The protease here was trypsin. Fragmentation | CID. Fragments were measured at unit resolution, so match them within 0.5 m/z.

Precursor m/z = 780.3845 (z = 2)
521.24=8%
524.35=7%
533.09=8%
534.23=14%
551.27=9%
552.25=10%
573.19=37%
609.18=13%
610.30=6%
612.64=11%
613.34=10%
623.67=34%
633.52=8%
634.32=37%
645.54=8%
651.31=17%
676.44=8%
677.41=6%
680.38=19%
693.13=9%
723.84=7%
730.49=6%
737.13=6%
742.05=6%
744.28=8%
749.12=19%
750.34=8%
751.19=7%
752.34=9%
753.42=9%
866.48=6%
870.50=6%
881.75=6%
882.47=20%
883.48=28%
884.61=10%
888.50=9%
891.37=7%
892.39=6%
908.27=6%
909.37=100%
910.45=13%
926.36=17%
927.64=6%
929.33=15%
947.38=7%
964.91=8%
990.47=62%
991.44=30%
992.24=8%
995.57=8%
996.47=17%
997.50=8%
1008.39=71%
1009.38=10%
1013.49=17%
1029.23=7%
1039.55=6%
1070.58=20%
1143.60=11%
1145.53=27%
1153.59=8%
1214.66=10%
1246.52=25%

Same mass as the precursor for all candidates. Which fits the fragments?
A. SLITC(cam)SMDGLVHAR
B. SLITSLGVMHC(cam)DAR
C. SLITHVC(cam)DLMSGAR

Choice C (SLITHVC(cam)DLMSGAR). Matching the b and y ions to the spectrum gives 9 for A, 10 for B and 16 for C.

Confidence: confident, 99%
Assigned peaks: 521.24 -> y5, 524.35 -> a5, 534.23 -> b5-H2O, 552.25 -> b5, 573.19 -> y10++, 623.67 -> y11++, 634.32 -> y6, 651.31 -> b6, 680.38 -> y12++, 891.37 -> y8-H2O, 909.37 -> y8, 910.45 -> y8 isotope, 926.36 -> b8, 1008.39 -> y9, 1009.38 -> y9 isotope, 1039.55 -> b9, 1145.53 -> y10, 1246.52 -> y11